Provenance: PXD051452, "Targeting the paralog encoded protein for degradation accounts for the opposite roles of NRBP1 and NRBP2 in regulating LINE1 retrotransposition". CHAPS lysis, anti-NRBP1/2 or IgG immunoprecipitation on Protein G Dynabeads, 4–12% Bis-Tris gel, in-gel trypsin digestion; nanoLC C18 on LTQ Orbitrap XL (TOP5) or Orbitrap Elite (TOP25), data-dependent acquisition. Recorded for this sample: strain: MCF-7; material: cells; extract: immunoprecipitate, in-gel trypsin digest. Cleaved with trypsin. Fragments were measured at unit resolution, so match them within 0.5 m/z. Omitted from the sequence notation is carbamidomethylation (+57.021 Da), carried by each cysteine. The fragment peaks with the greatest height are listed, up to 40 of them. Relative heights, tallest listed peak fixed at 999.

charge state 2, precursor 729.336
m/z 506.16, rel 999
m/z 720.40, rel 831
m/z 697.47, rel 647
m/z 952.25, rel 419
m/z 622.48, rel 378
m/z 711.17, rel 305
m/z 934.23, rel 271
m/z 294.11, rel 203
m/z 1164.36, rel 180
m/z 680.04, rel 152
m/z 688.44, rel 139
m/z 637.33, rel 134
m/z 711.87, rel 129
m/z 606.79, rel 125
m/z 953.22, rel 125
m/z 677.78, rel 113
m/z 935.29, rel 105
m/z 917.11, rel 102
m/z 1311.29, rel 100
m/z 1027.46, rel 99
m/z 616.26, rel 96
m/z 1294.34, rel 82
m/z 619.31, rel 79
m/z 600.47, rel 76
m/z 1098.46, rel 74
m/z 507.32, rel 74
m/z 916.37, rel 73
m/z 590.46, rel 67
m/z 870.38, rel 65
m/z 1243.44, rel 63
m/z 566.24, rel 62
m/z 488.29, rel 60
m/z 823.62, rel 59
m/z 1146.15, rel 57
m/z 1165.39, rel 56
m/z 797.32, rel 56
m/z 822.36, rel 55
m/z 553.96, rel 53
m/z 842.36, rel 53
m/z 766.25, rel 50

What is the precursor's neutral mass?
M = (m/z − 1.00728) × 2 = 1456.657 Da.

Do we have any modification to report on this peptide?
Yes. The peptide carries the following: oxidation on M6 and oxidation on M7.

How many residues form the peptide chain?
Residue count: 12.

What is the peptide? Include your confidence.
LTSENM[+15.9949]M[+15.9949]IPDFK
ID confidence: firm, 99%

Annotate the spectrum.
506.16 (y4), 720.40 (p-H2O(2+)), 952.25 (b8), 622.48 (y10(2+)), 934.23 (b8-H2O), 294.11 (y2), 1164.36 (b10), 953.22 (b8 13C), 1311.29 (b11), 1027.46 (y8), 1294.34 (b11-NH3), 619.31 (y5), 507.32 (y4 13C), 1243.44 (y10), 488.29 (y4-H2O), 1165.39 (b10 13C), 822.36 (b7-NH3), 766.25 (y6)

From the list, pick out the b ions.
b8, b10 and b11.

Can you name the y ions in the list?
y2, y4, y5, y6, y8 and y10.